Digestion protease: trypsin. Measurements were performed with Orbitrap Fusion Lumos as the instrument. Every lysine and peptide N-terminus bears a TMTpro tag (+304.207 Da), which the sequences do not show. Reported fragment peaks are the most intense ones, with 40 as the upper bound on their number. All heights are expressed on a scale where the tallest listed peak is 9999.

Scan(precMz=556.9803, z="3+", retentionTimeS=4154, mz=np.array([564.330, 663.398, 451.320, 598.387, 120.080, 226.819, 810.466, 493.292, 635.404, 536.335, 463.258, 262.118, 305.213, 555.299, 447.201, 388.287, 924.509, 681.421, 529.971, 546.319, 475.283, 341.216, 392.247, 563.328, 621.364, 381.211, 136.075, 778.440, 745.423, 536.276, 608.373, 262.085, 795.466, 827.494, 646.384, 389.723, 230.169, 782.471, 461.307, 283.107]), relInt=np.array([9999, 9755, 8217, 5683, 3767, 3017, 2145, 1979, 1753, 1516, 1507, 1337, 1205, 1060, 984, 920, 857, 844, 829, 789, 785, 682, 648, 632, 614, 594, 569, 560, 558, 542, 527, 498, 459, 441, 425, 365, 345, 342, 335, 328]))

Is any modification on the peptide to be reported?
Modified: yes (oxidation on M7).

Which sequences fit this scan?
STAVFNM[Oxidation]FK (99%)

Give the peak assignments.
120.080 -> Imm-F, 262.085 -> int NM[Oxidation], 262.118 -> int FN, 305.213 -> intact tag, 392.247 -> b1, 451.320 -> y1, 475.283 -> b2-H2O, 493.292 -> b2, 536.335 -> a3, 546.319 -> b3-H2O, 564.330 -> b3, 598.387 -> y2, 635.404 -> a4, 663.398 -> b4, 681.421 -> y3-CH4SO, 745.423 -> y3, 782.471 -> a5, 795.466 -> y4-CH4SO, 810.466 -> b5, 924.509 -> b6